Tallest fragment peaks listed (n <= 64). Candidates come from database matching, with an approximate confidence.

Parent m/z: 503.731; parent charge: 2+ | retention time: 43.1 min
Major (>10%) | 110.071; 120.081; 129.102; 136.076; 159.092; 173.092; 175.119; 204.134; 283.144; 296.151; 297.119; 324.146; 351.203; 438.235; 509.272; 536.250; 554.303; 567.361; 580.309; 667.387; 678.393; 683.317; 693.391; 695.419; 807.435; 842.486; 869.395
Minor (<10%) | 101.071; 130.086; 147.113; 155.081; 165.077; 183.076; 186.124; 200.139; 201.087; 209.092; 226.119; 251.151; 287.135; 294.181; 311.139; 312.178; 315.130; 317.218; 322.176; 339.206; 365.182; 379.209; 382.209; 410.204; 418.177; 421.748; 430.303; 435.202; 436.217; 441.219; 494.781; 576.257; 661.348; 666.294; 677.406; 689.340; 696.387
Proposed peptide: HWFTMER, 0.99
Modifications: none
Chemical formula: C46H63N13O11S
Monoisotopic mass: 1005.4491 Da
Matched intensity: 43%
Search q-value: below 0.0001
Species: Homo sapiens
Neutral mass: 1005.447 Da
Order not fixed by the main ion series: M5-E6
Interpreted peaks:
mz,ion
110.071,imm. H
120.081,imm. F
159.092,imm. W
175.119,y1
287.135,y2-NH3
296.151,a2
324.146,b2
418.177,y3-NH3
435.202,y3
536.250,y4
666.294,y5-NH3
683.317,y5
869.395,y6
Probable co-eluting peptide: YFQHLLGK, charge 2, m/z 503.28; its peaks: y1 147.113, y2 204.134, b2 311.139, y3 317.218, y4 430.303, y5 567.361, b4 576.257, b5 689.340, y6 695.419, y7 842.486

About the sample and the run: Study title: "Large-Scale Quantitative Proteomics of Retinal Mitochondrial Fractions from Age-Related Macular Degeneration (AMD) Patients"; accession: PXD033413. The sample was taken from Homo sapiens. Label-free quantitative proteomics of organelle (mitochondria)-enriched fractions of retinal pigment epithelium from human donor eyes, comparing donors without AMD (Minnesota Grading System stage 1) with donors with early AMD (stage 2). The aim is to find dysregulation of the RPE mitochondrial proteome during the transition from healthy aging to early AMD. Sample conditions: material: retinal pigment epithelium, organelle-enriched fraction; clinical group: early AMD (Minnesota Grading System stage 2). The peptides result from digestion with trypsin. MS used: Orbitrap Fusion Lumos.